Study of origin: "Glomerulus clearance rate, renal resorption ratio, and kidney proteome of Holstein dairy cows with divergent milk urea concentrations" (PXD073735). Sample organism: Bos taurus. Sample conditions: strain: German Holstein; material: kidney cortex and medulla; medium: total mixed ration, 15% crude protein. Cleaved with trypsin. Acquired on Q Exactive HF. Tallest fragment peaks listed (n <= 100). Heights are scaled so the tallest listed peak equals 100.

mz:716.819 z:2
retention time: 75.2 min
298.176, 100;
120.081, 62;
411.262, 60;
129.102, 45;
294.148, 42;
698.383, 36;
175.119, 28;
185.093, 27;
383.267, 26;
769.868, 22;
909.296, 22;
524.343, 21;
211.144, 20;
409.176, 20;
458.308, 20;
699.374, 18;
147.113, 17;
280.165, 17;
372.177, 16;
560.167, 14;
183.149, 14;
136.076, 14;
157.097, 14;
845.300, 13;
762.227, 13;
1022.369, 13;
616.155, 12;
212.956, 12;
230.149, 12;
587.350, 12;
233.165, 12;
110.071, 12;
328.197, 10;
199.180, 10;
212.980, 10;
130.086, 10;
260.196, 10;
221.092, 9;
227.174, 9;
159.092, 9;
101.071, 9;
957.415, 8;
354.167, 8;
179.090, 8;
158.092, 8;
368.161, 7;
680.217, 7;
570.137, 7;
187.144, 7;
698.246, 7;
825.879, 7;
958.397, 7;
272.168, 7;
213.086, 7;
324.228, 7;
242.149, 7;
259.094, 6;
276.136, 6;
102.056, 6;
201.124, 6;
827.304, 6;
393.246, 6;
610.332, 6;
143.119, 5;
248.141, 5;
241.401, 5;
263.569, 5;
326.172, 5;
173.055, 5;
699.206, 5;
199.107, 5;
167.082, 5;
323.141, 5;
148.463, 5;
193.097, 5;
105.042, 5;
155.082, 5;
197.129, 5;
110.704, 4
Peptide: SPLIIFSDC(+47.98)DM(+15.99)K (confidence 90%)
Chemical formula: C60H97N13O23S2
Bonds covered: 9 of 11
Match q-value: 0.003
Species: Bos taurus
Precursor neutral mass: 1431.623 Da
Order not shown by the fragments: S1-P2, S7-D8
Annotated peaks:
imm(F) 120.081
y1-H2O 129.102
y1-NH3 130.086
y1 147.113
a2 157.097
b2-H2O 167.082
int. PL-CO 183.149
b2 185.093
int. LI-CO 199.180
int. PL 211.144
int. LI 227.174
y2-CH4SO 230.149
y2-H2O 276.136
b3-H2O 280.165
y2 294.148
b3 298.176
int. PLI 324.228
a4 383.267
b4-H2O 393.246
y3 409.176
b4 411.262
b5 524.343
y4 560.167
y6 762.227
y7-CH4SO 845.300
y7 909.296
y8 1022.369